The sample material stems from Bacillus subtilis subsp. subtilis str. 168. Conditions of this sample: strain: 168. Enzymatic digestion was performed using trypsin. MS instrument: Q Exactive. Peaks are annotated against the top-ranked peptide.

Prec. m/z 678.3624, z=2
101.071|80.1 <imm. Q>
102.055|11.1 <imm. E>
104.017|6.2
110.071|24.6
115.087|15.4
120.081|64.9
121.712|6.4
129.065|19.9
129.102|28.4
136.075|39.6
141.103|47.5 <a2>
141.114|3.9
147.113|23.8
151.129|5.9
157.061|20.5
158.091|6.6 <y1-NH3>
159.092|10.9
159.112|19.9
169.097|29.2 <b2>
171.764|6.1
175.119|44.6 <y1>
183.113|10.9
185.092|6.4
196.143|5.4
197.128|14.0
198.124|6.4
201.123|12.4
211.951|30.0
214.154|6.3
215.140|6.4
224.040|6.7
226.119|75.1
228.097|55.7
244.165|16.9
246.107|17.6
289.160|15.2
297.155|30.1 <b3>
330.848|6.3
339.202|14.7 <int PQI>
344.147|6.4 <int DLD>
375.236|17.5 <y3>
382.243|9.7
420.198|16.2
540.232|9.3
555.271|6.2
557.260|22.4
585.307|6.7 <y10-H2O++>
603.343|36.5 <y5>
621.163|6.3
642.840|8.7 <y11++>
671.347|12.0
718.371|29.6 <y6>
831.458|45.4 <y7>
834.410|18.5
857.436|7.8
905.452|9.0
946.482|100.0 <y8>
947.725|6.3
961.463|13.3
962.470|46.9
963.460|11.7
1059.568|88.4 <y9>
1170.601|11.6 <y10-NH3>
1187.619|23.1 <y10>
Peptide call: APQIDLDVELSR - very strong
Chemical formula: C58H98N16O21
Calculated monoisotopic mass: 1354.7092 Da
Mass error: +0.7 ppm
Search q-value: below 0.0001
Protein: Phosphoribosylformylglycinamidine synthase subunit PurL (purL, P12042)
Protein's organism: Bacillus subtilis
Neutral mass: 1354.710 Da